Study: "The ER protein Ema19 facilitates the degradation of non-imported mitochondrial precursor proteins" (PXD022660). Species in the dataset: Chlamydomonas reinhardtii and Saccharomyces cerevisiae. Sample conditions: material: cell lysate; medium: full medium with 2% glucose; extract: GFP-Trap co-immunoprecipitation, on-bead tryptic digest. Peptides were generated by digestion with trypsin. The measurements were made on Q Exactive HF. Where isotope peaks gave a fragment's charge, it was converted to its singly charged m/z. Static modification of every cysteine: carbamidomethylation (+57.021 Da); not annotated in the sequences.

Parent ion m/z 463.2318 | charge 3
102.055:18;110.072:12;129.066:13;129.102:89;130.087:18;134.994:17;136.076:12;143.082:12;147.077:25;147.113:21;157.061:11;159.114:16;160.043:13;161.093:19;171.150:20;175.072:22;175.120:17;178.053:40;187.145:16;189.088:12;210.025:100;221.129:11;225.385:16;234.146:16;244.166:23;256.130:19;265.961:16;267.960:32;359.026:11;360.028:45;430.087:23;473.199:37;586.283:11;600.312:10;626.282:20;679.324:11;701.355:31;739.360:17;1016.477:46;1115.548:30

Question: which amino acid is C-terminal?
K, that is, lysine.

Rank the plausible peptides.
KNDDITTNNQPK
ID confidence: very strong

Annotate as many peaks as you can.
{"y1-H2O": 129.102, "y1-NH3": 130.087, "y1": 147.113, "y2": 244.166, "b4": 473.199, "b5": 586.283, "y5": 600.312, "y6": 701.355, "b9": 1016.477}